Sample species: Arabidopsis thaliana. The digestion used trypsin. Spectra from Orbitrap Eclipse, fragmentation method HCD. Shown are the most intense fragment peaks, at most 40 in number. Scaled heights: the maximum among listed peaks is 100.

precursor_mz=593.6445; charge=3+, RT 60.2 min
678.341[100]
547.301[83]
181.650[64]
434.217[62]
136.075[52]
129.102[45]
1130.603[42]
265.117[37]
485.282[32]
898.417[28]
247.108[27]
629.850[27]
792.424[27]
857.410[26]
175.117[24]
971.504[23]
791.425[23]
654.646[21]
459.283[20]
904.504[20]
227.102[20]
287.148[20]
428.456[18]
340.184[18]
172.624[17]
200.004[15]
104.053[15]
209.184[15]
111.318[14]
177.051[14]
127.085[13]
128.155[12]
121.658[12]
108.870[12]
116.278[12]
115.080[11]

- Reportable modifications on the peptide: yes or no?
  Modifications to report: none.

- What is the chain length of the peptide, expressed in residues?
  Residue count: 14.

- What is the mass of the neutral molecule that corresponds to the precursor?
  The value is 1777.912 Da, the product of (m/z − 1.00728) and 3.

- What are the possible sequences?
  {"EYVEKPELLMLQMR": "99%"}

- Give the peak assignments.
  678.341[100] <y5>
547.301[83] <y4>
181.650[64] <?>
434.217[62] <y3>
136.075[52] <immonium Y>
129.102[45] <?>
1130.603[42] <y9>
265.117[37] <a2>
485.282[32] <?>
898.417[28] <?>
247.108[27] <?>
629.850[27] <y10^2>
792.424[27] <?>
857.410[26] <b7-H2O>
175.117[24] <y1>
971.504[23] <?>
791.425[23] <y6>
654.646[21] <?>
459.283[20] <?>
904.504[20] <y7>
227.102[20] <internal PE>
287.148[20] <?>
428.456[18] <?>
340.184[18] <internal PEL>
172.624[17] <?>
200.004[15] <?>
104.053[15] <immonium M>
209.184[15] <?>
111.318[14] <?>
177.051[14] <?>
127.085[13] <?>
128.155[12] <?>
121.658[12] <?>
108.870[12] <?>
116.278[12] <?>
115.080[11] <?>

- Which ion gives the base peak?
  m/z 678.341 is y5: the last 5 residues (MLQMR), charge 1+.

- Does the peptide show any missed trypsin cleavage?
  No missed sites.

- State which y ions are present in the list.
  y1, y3, y4, y5, y6, y7, y9 and y10.